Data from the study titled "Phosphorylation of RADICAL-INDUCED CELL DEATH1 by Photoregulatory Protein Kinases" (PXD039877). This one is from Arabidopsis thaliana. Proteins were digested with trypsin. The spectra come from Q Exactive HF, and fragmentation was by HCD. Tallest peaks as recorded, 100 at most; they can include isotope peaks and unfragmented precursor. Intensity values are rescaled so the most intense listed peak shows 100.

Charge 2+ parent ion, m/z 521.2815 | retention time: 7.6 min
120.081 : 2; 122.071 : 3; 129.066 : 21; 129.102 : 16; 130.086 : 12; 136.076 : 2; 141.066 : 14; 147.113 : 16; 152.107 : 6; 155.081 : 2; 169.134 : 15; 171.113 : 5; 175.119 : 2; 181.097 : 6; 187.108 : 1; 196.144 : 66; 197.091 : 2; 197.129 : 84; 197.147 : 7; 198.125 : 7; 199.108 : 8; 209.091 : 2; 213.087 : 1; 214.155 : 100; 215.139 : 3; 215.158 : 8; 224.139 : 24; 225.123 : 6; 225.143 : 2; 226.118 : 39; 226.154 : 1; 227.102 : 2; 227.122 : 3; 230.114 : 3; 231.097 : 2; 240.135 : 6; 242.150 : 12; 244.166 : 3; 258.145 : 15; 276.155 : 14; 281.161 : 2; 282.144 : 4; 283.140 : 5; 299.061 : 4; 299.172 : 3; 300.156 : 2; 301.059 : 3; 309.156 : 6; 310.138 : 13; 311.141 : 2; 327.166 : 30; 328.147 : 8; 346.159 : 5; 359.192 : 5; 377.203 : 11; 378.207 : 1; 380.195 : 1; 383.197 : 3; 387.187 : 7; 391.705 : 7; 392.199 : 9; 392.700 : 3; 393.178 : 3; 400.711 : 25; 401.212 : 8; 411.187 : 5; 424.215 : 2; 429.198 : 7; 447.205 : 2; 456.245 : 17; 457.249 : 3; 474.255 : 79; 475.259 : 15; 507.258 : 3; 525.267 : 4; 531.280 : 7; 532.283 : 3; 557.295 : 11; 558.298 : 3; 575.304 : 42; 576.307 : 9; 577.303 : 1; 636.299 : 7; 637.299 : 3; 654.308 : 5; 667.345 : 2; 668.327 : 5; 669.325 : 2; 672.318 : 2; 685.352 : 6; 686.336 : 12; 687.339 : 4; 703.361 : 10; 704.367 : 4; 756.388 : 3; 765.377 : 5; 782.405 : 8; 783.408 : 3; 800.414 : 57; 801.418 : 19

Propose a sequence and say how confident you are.
QLPQTPTEK
ID confidence: confident
Next best: none

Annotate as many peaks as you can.
147.113 y1; 276.155 y2; 377.203 y3; 474.255 y4; 575.304 y5; 703.361 y6; 800.414 y7; 400.711 y7(2+); 242.150 b2; 129.102 y1-18; 130.086 y1-17; 258.145 y2-18; 359.192 y3-18; 456.245 y4-18; 557.295 y5-18; 685.352 y6-18; 686.336 y6-17; 782.405 y7-18; 391.705 y7-18(2+); 392.199 y7-17(2+); 224.139 b2-18; 225.123 b2-17; 214.155 a2; 171.113 internal-TP-28; 181.097 internal-TP-18; 198.125 internal-PQ-28; 199.108 internal-TP; 213.087 internal-TE-18; 226.118 internal-PQ; 230.114 internal-QT; 231.097 internal-TE; 282.144 internal-TPT-18; 300.156 internal-TPT; 309.156 internal-PQT-18; 327.166 internal-PQT; 429.198 internal-TPTE; 525.267 internal-PQTPT; 654.308 internal-PQTPTE; 215.158 a2+i; 225.143 b2-18+i; 227.122 internal-PQ+i; 378.207 y3+i; 392.700 y7-17(2+)+i; 401.212 y7(2+)+i; 457.249 y4-18+i; 475.259 y4+i; 558.298 y5-18+i; 576.307 y5+i; 687.339 y6-17+i; 704.367 y6+i; 783.408 y7-18+i; 801.418 y7+i

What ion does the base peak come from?
Peak m/z 214.155 -> a2: the first 2 residues (QL), charge 1+, minus CO.

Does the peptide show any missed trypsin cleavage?
None.